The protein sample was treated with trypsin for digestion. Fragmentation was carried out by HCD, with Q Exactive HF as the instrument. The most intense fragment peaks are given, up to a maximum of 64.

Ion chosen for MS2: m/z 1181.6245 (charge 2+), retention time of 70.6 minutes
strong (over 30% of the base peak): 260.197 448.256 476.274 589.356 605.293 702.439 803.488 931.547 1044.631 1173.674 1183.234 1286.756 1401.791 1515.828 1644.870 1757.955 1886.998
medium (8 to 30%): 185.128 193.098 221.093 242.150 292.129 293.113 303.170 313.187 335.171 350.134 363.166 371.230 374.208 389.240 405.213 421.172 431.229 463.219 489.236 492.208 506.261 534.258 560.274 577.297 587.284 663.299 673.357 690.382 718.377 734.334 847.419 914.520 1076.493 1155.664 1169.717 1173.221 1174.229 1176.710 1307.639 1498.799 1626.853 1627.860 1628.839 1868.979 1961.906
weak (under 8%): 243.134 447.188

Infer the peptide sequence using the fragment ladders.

Given a precursor m/z of 1181.6245 and a charge of 2+, the neutral mass equals 2361.234 Da.

y ions in order from the C-terminus, measured from water plus a proton (19.018):
y2 260.197: +241.179 = a gap, perhaps K + L/I
y3 389.240: +129.043 = E
y4 476.274: +87.034 = S
y5 589.356: +113.082 = L/I
y6 702.439: +113.083 = L/I
y7 803.488: +101.049 = T
y8 931.547: +128.059 = Q
y9 1044.631: +113.084 = L/I
y10 1173.674: +129.043 = E
y11 1286.756: +113.082 = L/I
y12 1401.791: +115.035 = D
y13 1515.828: +114.037 = N
y14 1644.870: +129.042 = E
y15 1757.955: +113.085 = L/I
Intact peptide (MH+) less the final y ion: 604.29 = an unresolved gap

b ladder, read from the N-terminal end, beginning with a proton (1.007):
b2 185.128: +184.121 = a gap, perhaps A + L/I
b 313.187: +128.059 = a gap, perhaps Q, or A + G
b 605.293: +292.106 = a gap, perhaps E + Y
b 718.377: +113.084 = L/I
b 847.419: +129.042 = E
b 1076.493: +229.074 = a gap, perhaps D + N

Combined: [gap 184.121][gap 128.059][gap 292.106]LENDLELQTLLSE[gap 241.179]. These steps give only the mass of each gap. L is written for L/I.

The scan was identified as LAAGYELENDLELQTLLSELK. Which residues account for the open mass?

184.121 = LA (calculated 184.121)
128.059 = AG (calculated 128.059)
292.106 = YE (calculated 292.106)
241.179 = LK (calculated 241.179)
Its calculated mass is 2361.232 Da, and the precursor gives 2361.234.

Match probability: 0.99
Annotation:
260.197 y2
389.240 y3
476.274 y4
589.356 y5
702.439 y6
803.488 y7
931.547 y8
1044.631 y9
1173.674 y10
1286.756 y11
1401.791 y12
1515.828 y13
1644.870 y14
1757.955 y15
185.128 b2
313.187 b4
605.293 b6
718.377 b7
847.419 b8
1076.493 b10
371.230 y3-H2O
914.520 y8-NH3
1155.664 y10-H2O
1498.799 y13-NH3
1626.853 y14-H2O
587.284 b6-H2O
1868.979 b17-H2O
577.297 a6
690.382 a7
193.098 int(GY-CO)
221.093 int(GY)
242.150 int(LQ)
243.134 int(EL)
292.129 int(AGY)
293.113 int(YE)
350.134 int(GYE)
363.166 int(AAGY)
421.172 int(AGYE)
463.219 int(GYEL)